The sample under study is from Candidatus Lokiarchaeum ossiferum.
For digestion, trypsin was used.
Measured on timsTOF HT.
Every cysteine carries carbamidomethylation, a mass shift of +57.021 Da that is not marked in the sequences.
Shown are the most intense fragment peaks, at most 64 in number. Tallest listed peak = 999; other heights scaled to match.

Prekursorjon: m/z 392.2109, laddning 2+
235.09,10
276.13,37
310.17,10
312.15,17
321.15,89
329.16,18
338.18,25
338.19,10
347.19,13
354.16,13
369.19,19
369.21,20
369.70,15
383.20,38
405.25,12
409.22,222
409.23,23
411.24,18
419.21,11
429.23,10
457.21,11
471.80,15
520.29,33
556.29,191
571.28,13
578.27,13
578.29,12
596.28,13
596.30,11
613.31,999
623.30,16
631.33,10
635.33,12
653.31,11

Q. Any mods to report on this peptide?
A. No.

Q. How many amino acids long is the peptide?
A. Residues: 7.

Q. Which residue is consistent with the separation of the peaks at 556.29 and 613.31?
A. Gap: 57.02 | Match: glycine (G) | Residue mass: 57.02

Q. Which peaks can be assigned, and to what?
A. y2 = 338.18, y3 = 409.22, y4 = 556.29, y5 = 613.31, y2-NH3 = 321.15, y5-NH3 = 596.28, parent-H2O++ = 383.20, internal-GFA = 276.13

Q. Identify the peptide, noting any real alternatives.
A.
1. GLGFAYR (99%)